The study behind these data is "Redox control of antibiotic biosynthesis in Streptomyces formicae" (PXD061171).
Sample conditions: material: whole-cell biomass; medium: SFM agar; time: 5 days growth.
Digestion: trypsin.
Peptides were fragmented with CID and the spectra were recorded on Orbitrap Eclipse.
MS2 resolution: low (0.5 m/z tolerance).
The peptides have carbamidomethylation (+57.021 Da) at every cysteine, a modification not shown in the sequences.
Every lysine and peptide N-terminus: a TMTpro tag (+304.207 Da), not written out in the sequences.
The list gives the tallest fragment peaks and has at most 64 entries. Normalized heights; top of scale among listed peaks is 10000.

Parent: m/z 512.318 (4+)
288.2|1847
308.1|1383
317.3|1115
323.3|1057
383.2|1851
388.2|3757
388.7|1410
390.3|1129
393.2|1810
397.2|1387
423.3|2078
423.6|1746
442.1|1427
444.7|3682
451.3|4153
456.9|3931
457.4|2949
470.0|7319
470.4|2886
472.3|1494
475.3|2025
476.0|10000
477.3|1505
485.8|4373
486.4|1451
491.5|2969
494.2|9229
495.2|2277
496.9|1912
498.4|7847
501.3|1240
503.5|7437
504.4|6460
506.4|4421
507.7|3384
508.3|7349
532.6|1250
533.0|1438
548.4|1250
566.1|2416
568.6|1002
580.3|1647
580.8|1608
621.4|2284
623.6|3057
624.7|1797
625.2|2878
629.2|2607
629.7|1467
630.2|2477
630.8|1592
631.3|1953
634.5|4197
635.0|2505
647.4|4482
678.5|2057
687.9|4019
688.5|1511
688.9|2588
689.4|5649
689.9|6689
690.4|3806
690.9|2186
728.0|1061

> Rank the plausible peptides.
NRPLVFVHTGIGK, high, 98%

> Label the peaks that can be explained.
y1 at 451.3 | y2 or y7++ at 508.3 | b7++ at 566.1 | y3 at 621.4 | b8++ at 634.5 | y4 at 678.5 | y10++ at 687.9